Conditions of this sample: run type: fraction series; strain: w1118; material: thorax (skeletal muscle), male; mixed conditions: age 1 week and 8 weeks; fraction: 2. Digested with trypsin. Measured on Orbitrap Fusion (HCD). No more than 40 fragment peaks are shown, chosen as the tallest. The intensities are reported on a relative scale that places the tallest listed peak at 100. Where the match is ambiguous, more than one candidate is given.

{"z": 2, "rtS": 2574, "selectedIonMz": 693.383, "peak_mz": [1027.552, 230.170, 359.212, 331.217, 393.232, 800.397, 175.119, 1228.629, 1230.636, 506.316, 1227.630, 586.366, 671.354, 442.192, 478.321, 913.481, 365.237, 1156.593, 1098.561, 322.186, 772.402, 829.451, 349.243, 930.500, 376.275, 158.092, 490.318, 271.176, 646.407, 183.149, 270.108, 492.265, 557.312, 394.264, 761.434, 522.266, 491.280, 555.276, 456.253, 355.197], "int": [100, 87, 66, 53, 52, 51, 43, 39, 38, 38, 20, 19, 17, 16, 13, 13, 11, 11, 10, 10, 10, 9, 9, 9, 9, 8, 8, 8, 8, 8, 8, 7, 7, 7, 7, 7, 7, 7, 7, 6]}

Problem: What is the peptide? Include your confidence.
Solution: [TMT6plex]-EPTNEINALR, 99%

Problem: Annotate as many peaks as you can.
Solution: 175.119 [y1] | 586.366 [y5] | 829.451 [y7] | 930.500 [y8] | 1027.552 [y9] | 359.212 [b1] | 557.312 [b3] | 671.354 [b4] | 800.397 [b5] | 913.481 [b6] | 1098.561 [b8] | 158.092 [y1-NH3] | 271.176 [y2-NH3] | 456.253 [y4-NH3] | 331.217 [a1] | 772.402 [a5] | 442.192 [internal PTNE] | 555.276 [internal PTNEI] | 230.170 [cleaved tag]

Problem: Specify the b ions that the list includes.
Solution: b1, b3, b4, b5, b6 and b8.

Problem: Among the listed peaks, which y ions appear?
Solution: y1, y5, y7, y8 and y9.

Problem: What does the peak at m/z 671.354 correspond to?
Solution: What appears at m/z 671.354 is b4, namely the first 4 residues (EPTN), charge 1+.